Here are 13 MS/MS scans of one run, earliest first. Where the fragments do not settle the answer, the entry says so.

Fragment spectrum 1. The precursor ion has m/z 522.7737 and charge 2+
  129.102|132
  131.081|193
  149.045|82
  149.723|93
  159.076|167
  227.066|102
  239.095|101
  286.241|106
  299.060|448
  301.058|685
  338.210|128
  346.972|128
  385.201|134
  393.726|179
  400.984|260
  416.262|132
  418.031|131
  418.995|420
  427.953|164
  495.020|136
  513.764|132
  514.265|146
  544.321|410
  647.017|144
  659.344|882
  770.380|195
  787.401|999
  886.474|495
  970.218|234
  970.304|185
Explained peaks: a2 = 131.081, b2 = 159.076, y6-H2O++ = 385.201, y3 = 416.262, prec-H2O++ = 513.764, prec-NH3++ = 514.265, y4 = 544.321, y5 = 659.344, y6-NH3 = 770.380, y6 = 787.401, y7 = 886.474
ID: SAVQDQQLR
Assignment confidence: 99%
Molecular formula: C42H73N15O16
Calculated monoisotopic mass: 1043.5360 Da
Intensity explained: 50%
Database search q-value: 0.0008
Organism: Spironucleus salmonicida
Stretches of unproven order: S1-A2, Q7-R9

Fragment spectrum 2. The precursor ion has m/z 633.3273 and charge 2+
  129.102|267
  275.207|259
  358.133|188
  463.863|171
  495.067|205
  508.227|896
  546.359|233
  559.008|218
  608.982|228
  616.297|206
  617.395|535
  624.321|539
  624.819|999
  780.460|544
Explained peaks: y1-H2O = 129.102, y2 = 275.207, b3 = 358.133, y5 = 546.359, y6 = 617.395, prec-H2O++ = 624.321, y7 = 780.460
ID: QDNQYASALKK
Assignment confidence: 99%
Molecular formula: C54H88N16O19
Calculated monoisotopic mass: 1264.6412 Da
Intensity explained: 47%
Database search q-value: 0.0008
Organism: Spironucleus salmonicida
Stretches of unproven order: Q1-N3, S7-L9

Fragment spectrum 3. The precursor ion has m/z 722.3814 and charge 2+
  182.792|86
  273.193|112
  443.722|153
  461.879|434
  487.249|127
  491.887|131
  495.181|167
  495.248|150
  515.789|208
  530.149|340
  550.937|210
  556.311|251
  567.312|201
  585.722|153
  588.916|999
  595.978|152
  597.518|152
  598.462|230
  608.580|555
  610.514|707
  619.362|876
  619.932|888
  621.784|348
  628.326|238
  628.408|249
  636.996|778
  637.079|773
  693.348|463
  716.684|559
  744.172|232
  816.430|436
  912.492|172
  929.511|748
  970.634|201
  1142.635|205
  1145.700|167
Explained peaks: b6 = 628.326, y7 = 816.430, y8-NH3 = 912.492, y8 = 929.511, y10 = 1142.635
ID: TAENVINNGEVKR
Assignment confidence: 90%
Molecular formula: C59H102N20O22
Calculated monoisotopic mass: 1442.7478 Da
Intensity explained: 14%
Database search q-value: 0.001
Stretches of unproven order: T1-E3, N4-V5, N7-R13

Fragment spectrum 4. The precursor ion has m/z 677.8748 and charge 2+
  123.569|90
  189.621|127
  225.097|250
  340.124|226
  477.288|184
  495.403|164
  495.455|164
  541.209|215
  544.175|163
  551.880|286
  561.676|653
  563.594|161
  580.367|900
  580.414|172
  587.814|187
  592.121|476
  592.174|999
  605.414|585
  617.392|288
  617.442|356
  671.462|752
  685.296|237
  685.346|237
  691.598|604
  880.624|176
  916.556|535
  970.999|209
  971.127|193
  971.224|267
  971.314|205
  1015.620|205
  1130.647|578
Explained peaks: b2 = 225.097, b3 = 340.124, y8 = 916.556, y9 = 1015.620, y10 = 1130.647
ID: SHDVQISSKVVR
Assignment confidence: 90%
Molecular formula: C57H99N19O19
Calculated monoisotopic mass: 1353.7365 Da
Intensity explained: 17%
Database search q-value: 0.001
Organism: Spironucleus salmonicida
Stretches of unproven order: S1-H2, Q5-R12

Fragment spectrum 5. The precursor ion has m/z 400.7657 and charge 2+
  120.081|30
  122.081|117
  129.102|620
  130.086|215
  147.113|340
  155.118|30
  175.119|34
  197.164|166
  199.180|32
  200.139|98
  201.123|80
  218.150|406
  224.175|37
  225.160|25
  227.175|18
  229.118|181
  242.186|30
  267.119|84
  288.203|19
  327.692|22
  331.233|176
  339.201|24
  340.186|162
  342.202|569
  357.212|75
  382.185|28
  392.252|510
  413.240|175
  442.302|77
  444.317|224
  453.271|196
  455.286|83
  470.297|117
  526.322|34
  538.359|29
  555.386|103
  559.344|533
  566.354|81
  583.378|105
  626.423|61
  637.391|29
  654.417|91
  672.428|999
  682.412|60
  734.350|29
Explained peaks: y1-H2O = 129.102, y1-NH3 = 130.086, y1 = 147.113, internal-LL-CO = 199.180, y2-H2O = 200.139, y2-NH3 = 201.123, y2 = 218.150, b2-H2O = 224.175, b2-NH3 = 225.160, internal-LL = 227.175, internal-LD = 229.118, b2 = 242.186, y3 = 331.233, b3-H2O = 339.201, b3-NH3 = 340.186, internal-LDL = 342.202, b3 = 357.212, prec-NH3++ = 392.252, internal-DLLA = 413.240, a4 = 442.302, y4 = 444.317, b4-NH3 = 453.271, internal-LDLL = 455.286, b4 = 470.297, a5 = 555.386, y5 = 559.344, b5-NH3 = 566.354, b5 = 583.378, a6 = 626.423, b6-NH3 = 637.391, b6 = 654.417, y6 = 672.428
ID: KLDLLAK
Assignment confidence: 45%
Not ruled out: KLDILAK (confidence 45%)
The sequence fits with Ile and with Leu.

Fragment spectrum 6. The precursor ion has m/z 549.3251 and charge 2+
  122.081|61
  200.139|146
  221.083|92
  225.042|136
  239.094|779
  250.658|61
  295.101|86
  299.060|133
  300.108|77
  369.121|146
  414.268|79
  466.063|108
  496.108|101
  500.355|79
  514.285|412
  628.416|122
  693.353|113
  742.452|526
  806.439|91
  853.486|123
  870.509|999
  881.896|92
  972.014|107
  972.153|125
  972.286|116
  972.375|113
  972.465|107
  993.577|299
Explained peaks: a2 = 200.139, y4 = 500.355, y5 = 628.416, y6 = 742.452, b7-H2O = 806.439, y7-NH3 = 853.486, y7 = 870.509
ID: NIQNQIIVR
Assignment confidence: 99%
Molecular formula: C47H84N16O14
Calculated monoisotopic mass: 1096.6353 Da
Intensity explained: 38%
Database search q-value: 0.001
Organism: Spironucleus salmonicida
Stretches of unproven order: N1-I2, I6-R9

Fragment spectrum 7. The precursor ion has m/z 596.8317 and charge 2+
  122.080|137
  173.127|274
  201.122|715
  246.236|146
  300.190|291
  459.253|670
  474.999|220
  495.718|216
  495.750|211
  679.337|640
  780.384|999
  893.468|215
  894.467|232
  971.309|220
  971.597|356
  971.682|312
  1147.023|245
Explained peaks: a2 = 173.127, b2 = 201.122, b3 = 300.190, y5 = 459.253, y7 = 679.337, y8 = 780.384, y9 = 893.468, y9 isotope = 894.467
ID: SIVITGYPSAGK
Assignment confidence: 90%
Molecular formula: C54H89N13O17
Calculated monoisotopic mass: 1191.6499 Da
Intensity explained: 66%
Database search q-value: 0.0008
Organism: Spironucleus salmonicida
Stretches of unproven order: S1-I2, G6-Y7, P8-K12

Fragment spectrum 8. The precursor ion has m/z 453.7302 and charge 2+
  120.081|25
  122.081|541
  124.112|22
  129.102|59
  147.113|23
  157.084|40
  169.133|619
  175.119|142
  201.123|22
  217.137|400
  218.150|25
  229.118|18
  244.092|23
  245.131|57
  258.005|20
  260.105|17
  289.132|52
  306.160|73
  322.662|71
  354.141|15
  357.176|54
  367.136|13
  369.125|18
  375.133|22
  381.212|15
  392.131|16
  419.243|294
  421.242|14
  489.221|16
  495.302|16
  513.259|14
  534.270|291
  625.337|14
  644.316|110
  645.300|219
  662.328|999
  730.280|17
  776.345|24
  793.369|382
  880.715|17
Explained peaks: y1 = 175.119, internal-DL-CO = 201.123, a2 = 217.137, internal-DL = 229.118, internal-QD = 244.092, b2 = 245.131, internal-MQ = 260.105, y2-NH3 = 289.132, y2 = 306.160, y5-H2O++ = 322.662, internal-QDL = 357.176, internal-MQD = 375.133, y3 = 419.243, y4 = 534.270, y5-H2O = 644.316, y5-NH3 = 645.300, y5 = 662.328, y6-NH3 = 776.345, y6 = 793.369
ID: LMQDLMR
Assignment confidence: 99%
Molecular formula: C37H67N11O11S2
Calculated monoisotopic mass: 905.4463 Da
Intensity explained: 68%
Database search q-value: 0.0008
Stretches of unproven order: none
Probable second peptide in the scan: TDHNFDLMYAK [z=3] - y1 = 147.113, y2 = 218.150, b3 = 354.141, y3 = 381.212, y5 = 625.337, b6 = 730.280

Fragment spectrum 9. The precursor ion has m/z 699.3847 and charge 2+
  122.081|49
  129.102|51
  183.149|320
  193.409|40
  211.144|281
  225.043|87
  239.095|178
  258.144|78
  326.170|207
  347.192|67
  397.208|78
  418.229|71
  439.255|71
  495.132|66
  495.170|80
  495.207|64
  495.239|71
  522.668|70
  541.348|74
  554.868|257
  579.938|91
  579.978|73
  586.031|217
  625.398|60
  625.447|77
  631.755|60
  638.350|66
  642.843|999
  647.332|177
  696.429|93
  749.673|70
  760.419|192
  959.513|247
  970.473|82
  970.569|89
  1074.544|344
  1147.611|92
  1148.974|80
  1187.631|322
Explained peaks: y1-H2O = 129.102, a2 = 183.149, b2 = 211.144, y2-H2O = 258.144, internal-PLD = 326.170, y3 = 347.192, internal-PLDA = 397.208, y4 = 418.229, b4 = 439.255, b6 = 638.350, y12++ = 642.843, y6 = 647.332, y7 = 760.419, y9 = 959.513, y10 = 1074.544, y11 = 1187.631
ID: IPLDAQLTQAAEK
Assignment confidence: 99%
Molecular formula: C61H104N16O21
Calculated monoisotopic mass: 1396.7562 Da
Intensity explained: 63%
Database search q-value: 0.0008
Organism: Spironucleus salmonicida
Stretches of unproven order: A5-Q6, T8-Q9, A11-K13

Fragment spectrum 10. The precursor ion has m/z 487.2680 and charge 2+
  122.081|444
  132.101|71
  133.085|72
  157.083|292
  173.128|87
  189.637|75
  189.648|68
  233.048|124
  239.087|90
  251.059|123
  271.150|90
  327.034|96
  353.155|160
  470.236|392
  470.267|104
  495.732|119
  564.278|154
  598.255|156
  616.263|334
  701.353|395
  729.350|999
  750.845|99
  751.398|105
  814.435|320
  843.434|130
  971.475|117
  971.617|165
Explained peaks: y1 = 132.101, b6-H2O = 598.255, b6 = 616.263, a7 = 701.353, b7 = 729.350
ID: REGGESLIL
Assignment confidence: 90%
Molecular formula: C41H72N12O15
Calculated monoisotopic mass: 972.5240 Da
Intensity explained: 36%
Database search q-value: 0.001
Organism: Spironucleus salmonicida
Stretches of unproven order: R1-S6

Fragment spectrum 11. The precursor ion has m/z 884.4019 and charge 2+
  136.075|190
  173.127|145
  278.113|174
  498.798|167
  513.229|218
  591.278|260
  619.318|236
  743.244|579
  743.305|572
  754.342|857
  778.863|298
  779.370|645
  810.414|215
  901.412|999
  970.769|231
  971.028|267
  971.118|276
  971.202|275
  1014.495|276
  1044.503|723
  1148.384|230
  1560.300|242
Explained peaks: Imm-Y = 136.075, a2 = 173.127, y5 = 591.278, y6 = 754.342, y7 = 901.412, y8 = 1014.495
ID: SLYNM(ox)ELFYNNTSR
Assignment confidence: 90%
Molecular formula: C77H114N20O26S
Calculated monoisotopic mass: 1766.7934 Da
Intensity explained: 34%
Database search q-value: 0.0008
Organism: Spironucleus salmonicida
Stretches of unproven order: S1-E6, N10-R14

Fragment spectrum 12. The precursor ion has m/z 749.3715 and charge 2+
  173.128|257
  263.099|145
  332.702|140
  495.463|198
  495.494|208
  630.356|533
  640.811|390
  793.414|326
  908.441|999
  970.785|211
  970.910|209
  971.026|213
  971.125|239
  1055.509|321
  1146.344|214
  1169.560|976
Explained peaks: a2 = 173.128, internal-FD = 263.099, y5 = 630.356, y6 = 793.414, y7 = 908.441, y8 = 1055.509, y9 = 1169.560
ID: SLQNFDYNEVIR
Assignment confidence: 90%
Molecular formula: C66H100N18O22
Calculated monoisotopic mass: 1496.7260 Da
Intensity explained: 64%
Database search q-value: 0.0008
Organism: Spironucleus salmonicida
Stretches of unproven order: S1-Q3, N8-R12

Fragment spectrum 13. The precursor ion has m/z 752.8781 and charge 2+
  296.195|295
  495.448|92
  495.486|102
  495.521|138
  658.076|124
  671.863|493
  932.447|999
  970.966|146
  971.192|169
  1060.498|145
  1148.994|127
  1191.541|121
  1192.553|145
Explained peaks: b3-H2O = 296.195, y8 = 932.447, y9 = 1060.498, y10 = 1191.541, y10 isotope = 1192.553
ID: VTIMQPDMELATR
Assignment confidence: 90%
Molecular formula: C63H109N17O21S2
Calculated monoisotopic mass: 1503.7425 Da
Intensity explained: 55%
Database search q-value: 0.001
Stretches of unproven order: V1-I3, P6-R13

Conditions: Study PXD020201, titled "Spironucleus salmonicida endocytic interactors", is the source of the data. The sample under study is from Spironucleus salmonicida. The study looks at the endocytic system of Giardia lamblia and related metamonads, including clathrin heavy chain (CHC) and light chain across lineages. For Spironucleus salmonicida, HA-tagged CHC interactors were identified by native (non-cross-linked) co-immunoprecipitation, with co-IPs from non-transgenic wild-type parasites as controls. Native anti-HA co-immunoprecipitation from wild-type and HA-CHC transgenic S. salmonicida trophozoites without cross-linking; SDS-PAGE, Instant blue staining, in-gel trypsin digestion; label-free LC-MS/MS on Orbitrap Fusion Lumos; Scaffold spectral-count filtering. Experimental condition: extract: native anti-HA co-immunoprecipitation eluate. Protease: trypsin. The measurements were made on Orbitrap Fusion Lumos.